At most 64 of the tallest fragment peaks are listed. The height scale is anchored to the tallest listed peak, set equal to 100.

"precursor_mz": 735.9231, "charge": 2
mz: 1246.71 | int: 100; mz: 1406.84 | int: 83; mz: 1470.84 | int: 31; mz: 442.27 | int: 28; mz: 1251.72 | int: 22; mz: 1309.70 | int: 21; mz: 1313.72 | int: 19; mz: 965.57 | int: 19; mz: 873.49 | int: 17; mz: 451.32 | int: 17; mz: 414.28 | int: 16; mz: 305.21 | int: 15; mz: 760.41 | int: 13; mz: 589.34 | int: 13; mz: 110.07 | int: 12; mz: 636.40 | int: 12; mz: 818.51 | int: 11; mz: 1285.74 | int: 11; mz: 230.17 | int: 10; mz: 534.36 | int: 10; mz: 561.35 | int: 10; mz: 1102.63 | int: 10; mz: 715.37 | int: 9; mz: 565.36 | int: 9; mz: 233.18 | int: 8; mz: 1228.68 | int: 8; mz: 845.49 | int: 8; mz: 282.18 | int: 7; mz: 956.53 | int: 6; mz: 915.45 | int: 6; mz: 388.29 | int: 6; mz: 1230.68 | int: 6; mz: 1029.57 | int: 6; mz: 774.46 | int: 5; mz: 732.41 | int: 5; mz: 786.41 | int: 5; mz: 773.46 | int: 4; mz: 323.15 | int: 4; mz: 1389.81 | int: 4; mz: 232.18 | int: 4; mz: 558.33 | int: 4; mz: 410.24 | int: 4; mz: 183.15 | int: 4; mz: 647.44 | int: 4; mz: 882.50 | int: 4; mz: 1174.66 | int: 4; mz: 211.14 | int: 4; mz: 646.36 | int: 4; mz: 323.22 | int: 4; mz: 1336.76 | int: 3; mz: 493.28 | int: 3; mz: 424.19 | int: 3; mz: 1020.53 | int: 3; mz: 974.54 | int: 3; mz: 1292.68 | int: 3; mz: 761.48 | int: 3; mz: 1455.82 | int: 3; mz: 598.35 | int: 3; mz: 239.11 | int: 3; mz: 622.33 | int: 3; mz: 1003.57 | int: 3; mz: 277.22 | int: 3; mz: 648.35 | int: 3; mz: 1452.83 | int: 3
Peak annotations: {"1470.84": "precursor", "442.27": "b1", "965.57": "y6-64", "873.49": "b5", "451.32": "y1", "414.28": "a1", "305.21": "tag ion", "760.41": "b4", "589.34": "b2", "110.07": "imm(H)", "818.51": "y5-64", "534.36": "y2-64", "561.35": "a2", "845.49": "a5", "956.53": "b6-64", "1029.57": "y6", "732.41": "a4", "647.44": "y3-64", "882.50": "y5", "646.36": "b3", "1020.53": "b6", "761.48": "y4-64", "598.35": "y2"}
Proposed sequence: [TMTpro]-HFGNLM[Oxidation]K[TMTpro]
Est. probability: 99%
Mods: a TMTpro tag on the N-terminus, oxidation on M6 and a TMTpro tag on K7; Formula: C54[13C]14H109N13[15N]4O16S; Theoretical neutral mass: 1469.8310 Da; Precursor mass error: +0.4 ppm; Explained intensity: 37%; Backbone bonds with an ion: 6 of 6; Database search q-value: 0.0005; Protein: Cytochrome b-c1 complex subunit 8 (LOC103061502, A0A9F2NQI5); Residues: 4-10; Residues the ladder does not order: none

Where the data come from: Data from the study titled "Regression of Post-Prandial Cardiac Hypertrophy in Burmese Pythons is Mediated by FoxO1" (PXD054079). Organism(s): Python bivittatus. The protease used was trypsin. Tandem mass spectra were obtained on Q Exactive HF-X. The peak lists were processed by MaxQuant, which moves fragments of known charge to their 1+ m/z.